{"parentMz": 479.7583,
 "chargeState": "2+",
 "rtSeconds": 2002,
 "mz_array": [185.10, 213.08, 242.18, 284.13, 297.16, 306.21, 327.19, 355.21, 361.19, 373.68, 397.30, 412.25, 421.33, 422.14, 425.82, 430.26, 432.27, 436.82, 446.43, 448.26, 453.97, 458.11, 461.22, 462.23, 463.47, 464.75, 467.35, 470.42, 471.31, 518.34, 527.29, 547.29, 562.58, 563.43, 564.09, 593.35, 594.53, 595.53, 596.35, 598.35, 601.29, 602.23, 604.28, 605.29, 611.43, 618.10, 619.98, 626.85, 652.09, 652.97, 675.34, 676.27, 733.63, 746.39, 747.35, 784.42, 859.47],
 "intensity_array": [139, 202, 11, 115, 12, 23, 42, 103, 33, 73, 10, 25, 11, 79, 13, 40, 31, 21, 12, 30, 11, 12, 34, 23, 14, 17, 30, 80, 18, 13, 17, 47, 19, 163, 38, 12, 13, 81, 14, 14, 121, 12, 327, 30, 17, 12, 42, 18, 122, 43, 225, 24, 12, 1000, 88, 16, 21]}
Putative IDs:
#1 VLAAGDAWR (confidence 0.99)
Monoisotopic mass: 957.5032 Da
Precursor error: -1.2 ppm
Matched intensity: 67%
Bond coverage: 7 of 8
Neutral mass: 957.502 Da
Peak assignments:
mz,ion
185.10,a2+
213.08,b2+
284.13,b3+
327.19,a4+
355.21,b4+
361.19,y2+
373.68,y7++
412.25,b5+
430.26,y8++
432.27,y3+
547.29,y4+
604.28,y5+
605.29,y5+ isotope
675.34,y6+
676.27,y6+ isotope
746.39,y7+
747.35,y7+ isotope
859.47,y8+

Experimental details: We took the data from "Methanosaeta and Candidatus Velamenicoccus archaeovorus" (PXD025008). Recorded for this sample: run type: fraction series; organism: Methanosaeta and Candidatus Velamenicoccus archaeovorus (enrichment culture); material: cells; medium: methanogenic medium with limonene as carbon source; extract: 10 000 S pellet (10kS cells); fraction: gel slice 01. Digestion: trypsin. Which instrument and fragmentation? LTQ Orbitrap Velos and CID. Low-resolution MS/MS; allow 0.5 m/z on fragment masses.